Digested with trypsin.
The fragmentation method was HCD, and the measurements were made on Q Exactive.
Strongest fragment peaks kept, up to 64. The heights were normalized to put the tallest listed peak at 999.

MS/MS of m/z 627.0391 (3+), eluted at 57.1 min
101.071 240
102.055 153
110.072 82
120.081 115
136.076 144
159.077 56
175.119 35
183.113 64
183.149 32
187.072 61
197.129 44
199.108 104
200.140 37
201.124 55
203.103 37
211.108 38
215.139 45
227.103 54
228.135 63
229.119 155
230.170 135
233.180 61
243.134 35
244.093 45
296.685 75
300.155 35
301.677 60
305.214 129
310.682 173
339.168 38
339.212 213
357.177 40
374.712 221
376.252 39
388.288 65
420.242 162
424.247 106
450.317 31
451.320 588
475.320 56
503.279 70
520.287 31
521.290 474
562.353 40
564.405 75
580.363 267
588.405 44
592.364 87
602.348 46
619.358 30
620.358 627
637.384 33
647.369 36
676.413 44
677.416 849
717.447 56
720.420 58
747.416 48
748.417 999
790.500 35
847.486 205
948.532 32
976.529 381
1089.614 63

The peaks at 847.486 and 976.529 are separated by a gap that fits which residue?
That is a gap of 129.043, so it matches glutamate (E) (residue mass 129.043).

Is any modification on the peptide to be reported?
Yes. To report: a TMTpro tag on the N-terminus and a TMTpro tag on K11.

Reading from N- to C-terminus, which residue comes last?
Lysine, written K.

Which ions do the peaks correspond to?
451.320 y1 +K(tmtpro) | 580.363 y2 +E | 677.416 y3 +P | 339.212 y3²⁺ | 790.500 y4 +I | 420.242 b1 +(tmtpro)-D | 521.290 b2 +T | 620.358 b3 +V | 748.417 b4 +Q | 847.486 b5 +V | 976.529 b6 +E | 1089.614 b7 +L | 562.353 y2-H2O | 503.279 b2-H2O | 602.348 b3-H2O | 592.364 a3 | 720.420 a4 | 948.532 a6 | 183.113 int TV-H2O | 199.108 int PE-CO | 200.140 int VQ-CO | 201.124 int TV | 211.108 int VE-H2O | 215.139 int EL-CO | 227.103 int PE | 228.135 int VQ | 229.119 int VE | 243.134 int EL | 339.168 int QVE-H2O | 357.177 int QVE | 101.071 immonium Q | 102.055 immonium E | 305.214 intact tag

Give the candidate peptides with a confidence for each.
(tmtpro)-DTVQVELIPEK(tmtpro)
ID confidence: 99%

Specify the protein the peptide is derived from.
Sorting nexin-8 (SNX8, Q9Y5X2), residues 75 to 85.

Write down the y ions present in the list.
y1, y2, y3 and y4.

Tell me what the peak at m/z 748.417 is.
The signal at m/z 748.417 is annotated b4: the first 4 residues (DTVQ), charge 1+.